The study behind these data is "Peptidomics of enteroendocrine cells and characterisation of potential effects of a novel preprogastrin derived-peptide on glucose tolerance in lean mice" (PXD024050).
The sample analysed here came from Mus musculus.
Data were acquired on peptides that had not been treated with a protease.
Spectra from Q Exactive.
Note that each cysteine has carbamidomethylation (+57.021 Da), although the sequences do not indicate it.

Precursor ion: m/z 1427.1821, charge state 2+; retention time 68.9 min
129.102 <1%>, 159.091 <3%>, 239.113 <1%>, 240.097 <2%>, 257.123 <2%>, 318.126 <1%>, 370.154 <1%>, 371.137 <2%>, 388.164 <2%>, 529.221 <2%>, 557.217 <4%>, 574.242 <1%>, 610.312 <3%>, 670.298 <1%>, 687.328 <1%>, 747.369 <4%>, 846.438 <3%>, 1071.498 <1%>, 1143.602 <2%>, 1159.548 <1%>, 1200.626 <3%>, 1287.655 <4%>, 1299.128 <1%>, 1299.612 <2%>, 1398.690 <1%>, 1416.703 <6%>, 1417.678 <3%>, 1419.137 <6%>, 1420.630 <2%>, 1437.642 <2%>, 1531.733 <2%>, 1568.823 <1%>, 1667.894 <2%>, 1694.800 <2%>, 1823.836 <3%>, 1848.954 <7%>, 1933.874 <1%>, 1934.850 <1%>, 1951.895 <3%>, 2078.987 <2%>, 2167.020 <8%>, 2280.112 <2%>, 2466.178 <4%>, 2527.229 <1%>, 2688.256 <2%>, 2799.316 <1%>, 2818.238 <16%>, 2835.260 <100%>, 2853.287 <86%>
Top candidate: QQMWISKQEYDESGPSIVHRKCF (99%)
Elemental formula: C125H189N35O38S2 | Calculated monoisotopic mass: 2852.3374 Da | Mass error: +4.3 ppm | Matched intensity: 26% | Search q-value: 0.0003 | Measured neutral mass: 2852.350 Da
Marked peaks: 159.091 (immonium W); 239.113 (b2-H2O); 240.097 (b2-NH3); 257.123 (b2); 370.154 (b3-H2O); 371.137 (b3-NH3); 388.164 (b3); 557.217 (b4-NH3); 574.242 (b4); 610.312 (y4); 670.298 (b5-NH3); 687.328 (b5); 747.369 (y5); 846.438 (y6); 1143.602 (y9); 1159.548 (b9); 1200.626 (y10); 1287.655 (y11); 1398.690 (y12-H2O); 1416.703 (y12); 1420.630 (b11-NH3); 1437.642 (b11); 1531.733 (y13); 1694.800 (y14); 1823.836 (y15); 1933.874 (y16-H2O); 1934.850 (y16-NH3); 1951.895 (y16); 2167.020 (y18); 2280.112 (y19); 2466.178 (y20); 2688.256 (b22)